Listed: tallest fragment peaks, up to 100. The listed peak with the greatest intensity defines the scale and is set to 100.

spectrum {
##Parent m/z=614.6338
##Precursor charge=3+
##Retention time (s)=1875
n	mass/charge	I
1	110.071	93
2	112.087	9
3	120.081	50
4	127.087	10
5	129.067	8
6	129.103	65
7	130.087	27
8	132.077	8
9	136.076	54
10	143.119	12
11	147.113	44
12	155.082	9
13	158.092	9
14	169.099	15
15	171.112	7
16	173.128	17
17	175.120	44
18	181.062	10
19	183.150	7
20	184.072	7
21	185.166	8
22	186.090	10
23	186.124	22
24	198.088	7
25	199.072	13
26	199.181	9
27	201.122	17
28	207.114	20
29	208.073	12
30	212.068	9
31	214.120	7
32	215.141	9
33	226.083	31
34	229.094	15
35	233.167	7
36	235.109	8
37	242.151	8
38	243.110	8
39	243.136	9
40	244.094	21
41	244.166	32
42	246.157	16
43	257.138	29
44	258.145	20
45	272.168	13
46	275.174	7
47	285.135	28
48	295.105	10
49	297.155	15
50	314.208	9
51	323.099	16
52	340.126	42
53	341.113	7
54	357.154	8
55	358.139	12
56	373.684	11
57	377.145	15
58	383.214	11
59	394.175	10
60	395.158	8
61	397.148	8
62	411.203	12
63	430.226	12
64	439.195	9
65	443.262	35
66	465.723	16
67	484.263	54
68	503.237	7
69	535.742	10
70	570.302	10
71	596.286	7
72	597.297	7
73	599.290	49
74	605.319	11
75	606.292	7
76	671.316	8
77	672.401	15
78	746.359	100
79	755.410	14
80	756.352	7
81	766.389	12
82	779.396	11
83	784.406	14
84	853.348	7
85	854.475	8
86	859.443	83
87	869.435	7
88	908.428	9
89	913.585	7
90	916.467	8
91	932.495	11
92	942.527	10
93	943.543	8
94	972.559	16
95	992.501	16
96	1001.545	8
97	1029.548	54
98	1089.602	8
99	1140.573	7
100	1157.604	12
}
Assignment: ENNVNNQGLLFDTHAR
Match confidence: 0.99
Lower-ranked matches: none in contention
Modified residues: none
Elemental formula: C77H120N26O27
Monoisotopic mass: 1840.8816 Da
Error: -1.1 ppm
Share of listed intensity explained: 47%
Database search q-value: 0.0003
Observed mass: 1840.880 Da
Annotation: 175.120 [y(1)]; 246.157 [y(2)]; 383.214 [y(3)]; 484.263 [y(4)]; 599.290 [y(5)]; 746.359 [y(6)]; 373.684 [y(6)^2]; 859.443 [y(7)]; 430.226 [y(7)^2]; 1029.548 [y(9)]; 1157.604 [y(10)]; 244.094 [b(2)]; 358.139 [b(3)]; 158.092 [y(1)-NH3]; 1140.573 [y(10)-NH3]; 570.302 [y(10)-H2O^2]; 226.083 [b(2)-H2O]; 340.126 [b(3)-H2O]; 341.113 [b(3)-NH3]; 439.195 [b(4)-H2O]; 853.348 [b(8)-NH3]; 143.119 [internal GL-CO]; 171.112 [internal GL]; 186.090 [internal QG]; 186.124 [internal NV-CO]; 214.120 [internal NV]; 229.094 [internal NN]; 243.110 [internal NQ]; 357.154 [internal NNQ]; 110.071 [immonium H]; 112.087 [immonium R-NH3]; 120.081 [immonium F]

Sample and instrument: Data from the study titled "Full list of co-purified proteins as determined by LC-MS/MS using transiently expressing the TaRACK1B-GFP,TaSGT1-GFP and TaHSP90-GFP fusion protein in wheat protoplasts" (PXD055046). The biological material was derived from Triticum aestivum. Recorded for this sample: material: protoplasts; genotype: transient expression of TaSGT1-GFP; treatment: bait TaSGT1-GFP; time: 16 h after transfection; extract: immunoprecipitation eluate. Digestion enzyme: trypsin. Tandem mass spectra were obtained by HCD.